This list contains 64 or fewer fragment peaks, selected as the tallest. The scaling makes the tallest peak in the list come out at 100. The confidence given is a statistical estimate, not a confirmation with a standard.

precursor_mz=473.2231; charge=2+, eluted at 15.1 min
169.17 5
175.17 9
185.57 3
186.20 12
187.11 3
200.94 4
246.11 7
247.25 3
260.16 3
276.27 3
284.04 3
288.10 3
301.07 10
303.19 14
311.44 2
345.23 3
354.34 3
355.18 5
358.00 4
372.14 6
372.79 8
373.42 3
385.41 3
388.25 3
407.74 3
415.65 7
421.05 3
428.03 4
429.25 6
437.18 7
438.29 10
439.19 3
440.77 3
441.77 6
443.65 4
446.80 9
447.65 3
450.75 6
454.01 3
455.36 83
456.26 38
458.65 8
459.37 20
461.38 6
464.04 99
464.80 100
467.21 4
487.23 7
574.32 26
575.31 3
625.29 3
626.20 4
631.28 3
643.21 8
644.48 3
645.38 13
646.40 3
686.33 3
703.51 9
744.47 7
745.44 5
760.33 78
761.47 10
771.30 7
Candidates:
  GQDADGVQR - 99%
Modified residues: none | Molecular formula: C36H60N14O16 | Theoretical neutral mass: 944.4312 Da | Precursor mass error: +0.5 ppm | Matched intensity: 46% | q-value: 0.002 | Protein: Multiple sugar transport system substrate-binding protein (SAMN02745229_02958, A0A1M6AGV5) | Protein's organism: Butyrivibrio fibrisolvens | Cleavage: one end was not made by the enzyme | Order taken from the database: G1-Q2, G6-V7
Labelled peaks: 169.17 (b2-NH3) | 175.17 (y1) | 186.20 (b2) | 284.04 (b3-NH3) | 301.07 (b3) | 303.19 (y2) | 355.18 (b4-NH3) | 372.14 (b4) | 459.37 (y4) | 464.04 (p-H2O++) | 487.23 (b5) | 574.32 (y5) | 575.31 (y5 isotope) | 625.29 (b7-H2O) | 643.21 (b7) | 645.38 (y6) | 646.40 (y6 isotope) | 760.33 (y7) | 761.47 (y7 isotope) | 771.30 (b8)

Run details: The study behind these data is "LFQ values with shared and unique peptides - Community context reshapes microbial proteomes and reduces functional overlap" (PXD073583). Cleavage enzyme: trypsin. Fragmentation used: CID. Fragment tolerance: 0.5 m/z.